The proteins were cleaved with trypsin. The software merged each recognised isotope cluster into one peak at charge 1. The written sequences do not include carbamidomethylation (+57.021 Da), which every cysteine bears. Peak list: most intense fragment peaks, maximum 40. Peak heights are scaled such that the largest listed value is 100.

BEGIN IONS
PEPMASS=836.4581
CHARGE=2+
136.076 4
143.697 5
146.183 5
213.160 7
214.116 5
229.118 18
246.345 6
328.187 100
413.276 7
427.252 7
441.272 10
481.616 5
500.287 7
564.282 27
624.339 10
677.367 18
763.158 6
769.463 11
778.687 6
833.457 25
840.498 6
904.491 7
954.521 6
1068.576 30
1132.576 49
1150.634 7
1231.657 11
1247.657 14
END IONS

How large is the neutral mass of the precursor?
1670.902 Da, from (m/z − 1.00728) × 2.

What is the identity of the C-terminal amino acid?
Lysine, K.

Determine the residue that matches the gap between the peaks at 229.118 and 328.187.
Peak-to-peak difference 99.069; matches valine (V), residue mass 99.068.

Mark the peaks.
{"564.282": "y_6", "677.367": "y_7", "833.457": "y_9", "904.491": "y_10", "1132.576": "y_12", "1231.657": "y_13", "229.118": "b_2", "328.187": "b_3", "441.272": "b_4", "500.287": "y_6-CH4SO", "769.463": "y_9-CH4SO", "840.498": "y_10-CH4SO", "1068.576": "y_12-CH4SO", "413.276": "a_4", "213.160": "internal-VL", "427.252": "internal-DVLV"}

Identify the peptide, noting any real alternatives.
1) LDVLVNNAGVIGM[Oxidation]GGVK (confidence 99%)

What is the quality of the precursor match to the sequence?
-0.5 ppm, based on a calculated m/z of 836.4585.

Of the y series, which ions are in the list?
y6, y7, y9, y10, y12 and y13.